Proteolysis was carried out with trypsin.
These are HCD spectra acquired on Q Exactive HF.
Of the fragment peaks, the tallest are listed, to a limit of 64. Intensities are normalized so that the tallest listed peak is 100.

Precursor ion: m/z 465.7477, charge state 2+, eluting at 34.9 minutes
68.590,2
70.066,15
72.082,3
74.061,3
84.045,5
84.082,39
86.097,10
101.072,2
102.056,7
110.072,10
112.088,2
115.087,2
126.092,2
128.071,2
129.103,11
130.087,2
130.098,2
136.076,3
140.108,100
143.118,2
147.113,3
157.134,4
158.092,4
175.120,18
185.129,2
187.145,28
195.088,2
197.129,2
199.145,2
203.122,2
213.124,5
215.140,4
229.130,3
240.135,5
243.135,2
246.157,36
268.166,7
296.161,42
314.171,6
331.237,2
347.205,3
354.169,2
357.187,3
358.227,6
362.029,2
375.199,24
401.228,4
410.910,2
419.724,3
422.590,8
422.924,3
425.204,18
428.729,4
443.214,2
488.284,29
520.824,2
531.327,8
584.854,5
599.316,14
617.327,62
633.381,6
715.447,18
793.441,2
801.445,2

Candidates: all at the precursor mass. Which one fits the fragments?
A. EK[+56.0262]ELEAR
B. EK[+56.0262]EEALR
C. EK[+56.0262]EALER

Option: A; peptide: EK[+56.0262]ELEAR. b and y ions matched to peaks: 9 for A, 7 for B and 7 for C.

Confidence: 0.90
Interpreted peaks:
- 84.05: Imm-E-H2O
- 86.10: Imm-L/I
- 102.06: a1
- 112.09: Imm-R-NH3
- 158.09: y1-NH3
- 175.12: y1
- 215.14: internal EL-CO
- 229.13: y2-NH3
- 243.14: internal EL
- 246.16: y2
- 296.16: b2-H2O
- 314.17: b2
- 357.19: y3-H2O
- 375.20: y3
- 401.23: y6++
- 425.20: b3-H2O
- 443.21: b3
- 488.28: y4
- 599.32: y5-H2O
- 617.33: y5
- 801.45: y6